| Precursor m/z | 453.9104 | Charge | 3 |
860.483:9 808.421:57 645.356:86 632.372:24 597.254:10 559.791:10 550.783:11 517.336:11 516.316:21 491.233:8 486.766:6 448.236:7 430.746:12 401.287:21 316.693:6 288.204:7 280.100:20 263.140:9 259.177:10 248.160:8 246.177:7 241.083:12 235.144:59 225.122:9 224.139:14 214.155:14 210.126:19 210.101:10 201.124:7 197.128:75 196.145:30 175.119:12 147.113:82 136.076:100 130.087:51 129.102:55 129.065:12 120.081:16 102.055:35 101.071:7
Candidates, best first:
* QLEEDIDRLTK, probability 0.99
Chemical formula: C57H98N16O22
Matched intensity: 40%
Organism: Bacillus subtilis
Residues whose order the peaks leave open: Q1-L2, D5-I6, R8-L9
Fragment ions: 101.071 (a1) | 102.055 (imm. E) | 129.102 (y1-H2O) | 130.087 (y1-NH3) | 147.113 (y1) | 214.155 (a2) | 224.139 (b2-H2O) | 225.122 (b2-NH3) | 248.160 (y2) | 259.177 (y4^2) | 316.693 (y5^2) | 430.746 (y7^2) | 448.236 (p-NH3^3) | 491.233 (b8-H2O^2) | 517.336 (y4) | 550.783 (y9-H2O^2) | 559.791 (y9^2) | 597.254 (b5-H2O) | 632.372 (y5) | 860.483 (y7)

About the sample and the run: The sample was obtained from Bacillus subtilis subsp. subtilis str. 168. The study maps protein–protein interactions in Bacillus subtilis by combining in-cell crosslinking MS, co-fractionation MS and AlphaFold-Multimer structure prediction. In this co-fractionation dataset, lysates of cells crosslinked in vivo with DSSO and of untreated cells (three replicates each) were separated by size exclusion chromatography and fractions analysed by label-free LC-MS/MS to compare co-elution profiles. The digest was prepared with trypsin. Which instrument? Q Exactive.